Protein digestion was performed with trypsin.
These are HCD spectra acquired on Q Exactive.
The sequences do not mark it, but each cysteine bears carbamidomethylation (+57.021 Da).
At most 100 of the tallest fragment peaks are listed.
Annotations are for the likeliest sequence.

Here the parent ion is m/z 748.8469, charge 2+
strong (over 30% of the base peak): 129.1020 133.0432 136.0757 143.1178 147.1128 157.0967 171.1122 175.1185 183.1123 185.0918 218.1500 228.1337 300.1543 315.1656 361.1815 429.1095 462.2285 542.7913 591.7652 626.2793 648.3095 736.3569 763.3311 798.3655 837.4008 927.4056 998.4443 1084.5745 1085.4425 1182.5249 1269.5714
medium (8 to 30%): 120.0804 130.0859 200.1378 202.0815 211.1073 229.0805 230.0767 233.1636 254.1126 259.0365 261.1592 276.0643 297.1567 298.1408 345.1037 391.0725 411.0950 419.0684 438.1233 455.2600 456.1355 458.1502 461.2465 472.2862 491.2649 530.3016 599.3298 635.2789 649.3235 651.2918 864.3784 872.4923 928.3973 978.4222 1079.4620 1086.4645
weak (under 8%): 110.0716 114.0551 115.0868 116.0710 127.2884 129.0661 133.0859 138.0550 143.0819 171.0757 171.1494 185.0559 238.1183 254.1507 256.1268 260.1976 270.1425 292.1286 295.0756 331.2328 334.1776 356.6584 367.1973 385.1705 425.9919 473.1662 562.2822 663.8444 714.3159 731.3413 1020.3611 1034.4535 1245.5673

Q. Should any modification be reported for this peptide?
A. No, none to report.

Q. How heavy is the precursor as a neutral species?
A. 1495.679 Da, from (m/z − 1.00728) × 2.

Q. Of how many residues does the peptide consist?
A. Its length is 13 residues.

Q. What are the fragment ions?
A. 147.1128: y(1) +K | 218.1500: y(2) +A | 331.2328: y(3) +I | 491.2649: y(4) +C | 651.2918: y(5) +C | 798.3655: y(6) +F | 927.4056: y(7) +E | 998.4443: y(8) +A | 1182.5249: y(10) +PS | 591.7652: y(10)(2+) | 1269.5714: y(11) +S | 635.2789: y(11)(2+) | 228.1337: b(2) +LN | 315.1656: b(3) +S | 129.1020: y(1)-H2O | 130.0859: y(1)-NH3 | 626.2793: y(11)-H2O(2+) | 211.1073: b(2)-NH3 | 297.1567: b(3)-H2O | 298.1408: b(3)-NH3 | 200.1378: a(2) | 238.1183: PSA-H2O internal | 256.1268: PSA internal | 385.1705: PSAE internal | 120.0804: F immonium | 133.0432: C(cam) immonium

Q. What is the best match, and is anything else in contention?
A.
1. LNSPSAEFCCIAK: 0.99

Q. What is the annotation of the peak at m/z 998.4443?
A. That peak, m/z 998.4443, is y(8): the last 8 residues (AEFCCIAK), charge 1+.

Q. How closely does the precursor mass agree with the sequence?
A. Taking 748.8472 as the calculated m/z, the error equals -0.5 ppm.

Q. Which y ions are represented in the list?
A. y1, y2, y3, y4, y5, y6, y7, y8, y10 and y11.